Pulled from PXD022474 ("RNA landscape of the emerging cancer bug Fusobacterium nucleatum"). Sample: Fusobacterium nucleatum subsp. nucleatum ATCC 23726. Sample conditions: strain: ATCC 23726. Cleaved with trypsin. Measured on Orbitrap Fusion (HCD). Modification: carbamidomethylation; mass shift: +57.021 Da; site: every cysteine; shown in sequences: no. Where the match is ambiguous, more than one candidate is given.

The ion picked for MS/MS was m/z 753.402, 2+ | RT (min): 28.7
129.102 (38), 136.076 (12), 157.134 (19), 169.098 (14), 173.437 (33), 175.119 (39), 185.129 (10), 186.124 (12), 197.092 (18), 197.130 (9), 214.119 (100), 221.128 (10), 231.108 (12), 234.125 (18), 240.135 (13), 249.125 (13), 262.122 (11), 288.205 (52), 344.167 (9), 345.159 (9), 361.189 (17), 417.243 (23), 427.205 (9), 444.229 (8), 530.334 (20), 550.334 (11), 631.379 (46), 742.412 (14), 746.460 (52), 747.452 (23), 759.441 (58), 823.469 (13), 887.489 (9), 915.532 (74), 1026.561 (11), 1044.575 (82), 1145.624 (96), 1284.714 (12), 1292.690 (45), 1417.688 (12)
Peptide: VNFTEK[+27.9949]QTLEIR
Probability: 0.90
Next best: none
Modifications: formylation on K6; Elemental formula: C66H108N18O22; Explained intensity: 71%; Cleavages seen: 10 of 11; Protein: Major outer membrane protein (HMPREF0397_1003, D5RCR8); Observed mass: 1504.789 Da; Residues the ladder does not order: V1-N2
What each peak is: 175.119 [y1], 186.124 [a2], 197.092 [b2-17], 214.119 [b2], 221.128 [internal-FT-28], 234.125 [internal-NF-28], 249.125 [internal-FT], 262.122 [internal-NF], 288.205 [y2], 344.167 [b3-17], 361.189 [b3], 417.243 [y3], 444.229 [b4-18], 530.334 [y4], 631.379 [y5], 742.412 [y6-17], 759.441 [y6], 915.532 [y7], 1026.561 [y8-18], 1044.575 [y8], 1145.624 [y9], 1292.690 [y10]